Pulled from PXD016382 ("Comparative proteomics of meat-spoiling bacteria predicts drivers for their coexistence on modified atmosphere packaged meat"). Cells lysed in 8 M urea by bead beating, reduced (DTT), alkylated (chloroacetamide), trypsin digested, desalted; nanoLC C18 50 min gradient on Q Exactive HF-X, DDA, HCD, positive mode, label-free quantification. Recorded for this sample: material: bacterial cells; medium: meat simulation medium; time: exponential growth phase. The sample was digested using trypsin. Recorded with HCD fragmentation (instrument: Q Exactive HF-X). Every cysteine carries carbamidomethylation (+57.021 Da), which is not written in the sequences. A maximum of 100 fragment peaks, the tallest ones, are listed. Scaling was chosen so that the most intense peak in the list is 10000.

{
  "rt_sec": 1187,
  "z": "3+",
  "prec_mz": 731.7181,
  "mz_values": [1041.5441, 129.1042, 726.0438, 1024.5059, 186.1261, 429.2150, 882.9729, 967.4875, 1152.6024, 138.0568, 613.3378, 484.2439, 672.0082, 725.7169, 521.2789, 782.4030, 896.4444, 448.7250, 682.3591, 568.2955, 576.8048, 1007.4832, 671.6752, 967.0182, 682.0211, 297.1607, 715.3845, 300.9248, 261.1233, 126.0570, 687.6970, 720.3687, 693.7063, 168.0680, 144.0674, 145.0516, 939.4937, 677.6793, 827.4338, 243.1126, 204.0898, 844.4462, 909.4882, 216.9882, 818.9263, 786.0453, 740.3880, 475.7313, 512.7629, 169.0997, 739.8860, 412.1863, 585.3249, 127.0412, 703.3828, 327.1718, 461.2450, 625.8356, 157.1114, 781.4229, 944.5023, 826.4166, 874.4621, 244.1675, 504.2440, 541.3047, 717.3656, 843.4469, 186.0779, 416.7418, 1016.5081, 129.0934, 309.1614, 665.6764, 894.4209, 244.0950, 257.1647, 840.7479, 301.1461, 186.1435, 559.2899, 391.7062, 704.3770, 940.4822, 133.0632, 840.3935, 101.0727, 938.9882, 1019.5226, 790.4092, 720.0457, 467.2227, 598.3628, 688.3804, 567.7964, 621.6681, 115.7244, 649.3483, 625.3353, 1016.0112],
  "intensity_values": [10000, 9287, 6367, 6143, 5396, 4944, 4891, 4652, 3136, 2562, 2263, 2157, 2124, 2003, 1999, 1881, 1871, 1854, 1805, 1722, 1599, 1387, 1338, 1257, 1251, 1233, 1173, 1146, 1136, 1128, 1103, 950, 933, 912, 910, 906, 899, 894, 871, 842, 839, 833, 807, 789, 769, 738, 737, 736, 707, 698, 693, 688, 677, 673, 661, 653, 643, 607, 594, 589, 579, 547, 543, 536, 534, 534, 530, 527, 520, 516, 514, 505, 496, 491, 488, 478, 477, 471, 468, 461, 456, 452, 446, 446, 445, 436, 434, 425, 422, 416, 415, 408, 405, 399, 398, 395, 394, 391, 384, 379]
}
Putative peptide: RPAQSGGQNAGKPTQTGKPAQN
Estimated probability: 0.99
Also possible: none
Mods: none
Precursor mass error: +12.7 ppm
Explained intensity: 65%
Taxon: Carnobacterium maltaromaticum
Order taken from the database: R1-S5, G6-Q8, P19-A20
Peaks accounted for: y1 = 133.06; y2 = 261.12; y4 = 429.22; y7 = 715.38; y8 = 843.45; y9 = 944.50; y10 = 1041.54; y10++ = 521.28; y11++ = 585.32; y13++ = 649.35; y17++ = 827.43; b8 = 782.40; b8++ = 391.71; b9 = 896.44; b9++ = 448.73; b10 = 967.49; b10++ = 484.24; b11 = 1024.51; b12 = 1152.60; b12++ = 576.80; b13++ = 625.34; b15++ = 739.89; b16++ = 790.41; b17++ = 818.93; b18++ = 882.97; b20++ = 967.02; y2-H2O = 243.11; y2-NH3 = 244.10; y4-NH3 = 412.19; y8-NH3 = 826.42; y10-NH3++ = 512.76; b10-NH3++ = 475.73; b11-NH3 = 1007.48; b11-NH3++ = 504.24; b12-H2O++ = 567.80; b12-NH3++ = 568.30; b18-NH3++ = 874.46; a10 = 939.49; prec-H2O+++ = 725.72; prec-NH3+++ = 726.04; int. PA = 169.10; int. GK = 186.13; int. AGK = 257.16; int. PAQ = 297.16; int. PTQ-H2O = 309.16; int. PTQ = 327.17; int. PTQTGK = 613.34; immonium Q = 101.07; b15++ M+1 = 740.39